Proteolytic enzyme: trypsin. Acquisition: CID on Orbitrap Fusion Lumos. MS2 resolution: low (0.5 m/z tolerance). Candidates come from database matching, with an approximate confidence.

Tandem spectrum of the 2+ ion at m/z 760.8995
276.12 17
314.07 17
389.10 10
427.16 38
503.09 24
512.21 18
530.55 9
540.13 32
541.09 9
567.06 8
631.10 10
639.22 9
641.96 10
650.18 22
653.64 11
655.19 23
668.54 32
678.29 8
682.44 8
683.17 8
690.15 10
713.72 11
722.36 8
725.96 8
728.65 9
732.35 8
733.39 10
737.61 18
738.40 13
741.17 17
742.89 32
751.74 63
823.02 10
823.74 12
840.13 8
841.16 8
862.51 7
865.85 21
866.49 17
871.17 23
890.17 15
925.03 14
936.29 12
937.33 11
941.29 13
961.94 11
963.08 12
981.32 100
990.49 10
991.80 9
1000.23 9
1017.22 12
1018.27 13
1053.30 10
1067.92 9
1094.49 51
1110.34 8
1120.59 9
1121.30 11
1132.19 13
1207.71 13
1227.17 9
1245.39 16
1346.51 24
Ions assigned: [(276.12, "y_2"), (389.10, "y_3"), (503.09, "y_4"), (650.18, "y_5"), (866.49, "y_7"), (981.32, "y_8"), (1094.49, "y_9"), (1207.71, "y_10"), (668.54, "y_11 2+"), (314.07, "b_3"), (427.16, "b_4"), (540.13, "b_5"), (655.19, "b_6"), (871.17, "b_8"), (1018.27, "b_9"), (1245.39, "b_11"), (1346.51, "b_12"), (1000.23, "b_9-H2O"), (512.21, "a_5"), (751.74, "precursor-H2O 2+"), (541.09, "b_5 iso1")]
Peptide call: AIEILDDTFNLTR
Posterior probability: 99%
Modified residues: none
Precursor error: -2.5 ppm
Share of listed intensity explained: 54%
Bonds covered: 10 of 12
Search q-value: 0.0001
Precursor neutral mass: 1519.784 Da